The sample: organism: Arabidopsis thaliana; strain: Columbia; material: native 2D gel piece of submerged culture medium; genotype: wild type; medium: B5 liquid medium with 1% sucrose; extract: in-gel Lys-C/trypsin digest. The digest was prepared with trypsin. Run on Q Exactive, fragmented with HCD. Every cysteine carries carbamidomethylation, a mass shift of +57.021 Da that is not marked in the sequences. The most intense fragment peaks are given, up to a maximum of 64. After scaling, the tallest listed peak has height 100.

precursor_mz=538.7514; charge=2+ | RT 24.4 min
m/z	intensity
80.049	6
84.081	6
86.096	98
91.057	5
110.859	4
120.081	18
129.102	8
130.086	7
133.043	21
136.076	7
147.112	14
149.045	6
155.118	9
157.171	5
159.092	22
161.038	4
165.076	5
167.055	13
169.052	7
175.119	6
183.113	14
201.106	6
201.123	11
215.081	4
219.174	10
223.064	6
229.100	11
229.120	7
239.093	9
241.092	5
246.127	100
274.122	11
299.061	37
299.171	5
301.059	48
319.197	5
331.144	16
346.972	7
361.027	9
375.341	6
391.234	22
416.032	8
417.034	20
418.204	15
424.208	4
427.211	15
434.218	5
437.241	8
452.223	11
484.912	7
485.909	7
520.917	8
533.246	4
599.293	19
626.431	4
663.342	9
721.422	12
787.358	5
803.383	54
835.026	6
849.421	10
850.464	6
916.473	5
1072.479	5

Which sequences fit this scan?
1. CLGFFYNR, secure

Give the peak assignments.
imm L/I = 86.10, imm F = 120.08, a1 = 133.04, imm Y = 136.08, y1 = 175.12, a2 = 246.13, b2 = 274.12, b3 = 331.14, y3 = 452.22, y4 = 599.29, y6 = 803.38, y7 = 916.47